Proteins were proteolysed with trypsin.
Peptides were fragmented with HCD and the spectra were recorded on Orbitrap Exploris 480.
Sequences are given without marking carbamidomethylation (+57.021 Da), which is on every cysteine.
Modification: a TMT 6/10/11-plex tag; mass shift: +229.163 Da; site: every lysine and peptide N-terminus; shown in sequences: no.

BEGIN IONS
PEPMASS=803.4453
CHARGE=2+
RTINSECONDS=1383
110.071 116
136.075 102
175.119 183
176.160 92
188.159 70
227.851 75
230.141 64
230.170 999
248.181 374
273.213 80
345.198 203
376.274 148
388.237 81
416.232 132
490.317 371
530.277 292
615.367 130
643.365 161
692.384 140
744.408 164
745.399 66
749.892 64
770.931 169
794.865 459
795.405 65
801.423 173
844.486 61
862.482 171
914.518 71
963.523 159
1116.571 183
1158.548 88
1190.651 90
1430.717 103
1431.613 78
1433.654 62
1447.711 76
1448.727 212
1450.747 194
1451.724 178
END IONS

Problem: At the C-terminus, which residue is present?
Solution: The residue is lysine (K).

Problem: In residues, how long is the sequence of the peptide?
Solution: The peptide is 11 residues long.

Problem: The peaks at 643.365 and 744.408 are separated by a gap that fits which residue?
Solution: The two peaks differ by 101.043; this matches threonine (T), residue mass 101.048.

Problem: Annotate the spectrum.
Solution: 376.274 y1 +K, 490.317 y2 +N, 692.384 y4 +SD, 862.482 y6 +GL, 963.523 y7 +T, 1190.651 y9 +NL, 345.198 b1 +D, 416.232 b2 +A, 530.277 b3 +N, 643.365 b4 +L, 744.408 b5 +T, 801.423 b6 +G, 914.518 b7 +L, 1116.571 b9 +SD, 844.486 y6-H2O, 388.237 a2, 615.367 a4, 230.170 cleaved tag

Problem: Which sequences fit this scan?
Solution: DANLTGLSDNK
ID confidence: 0.99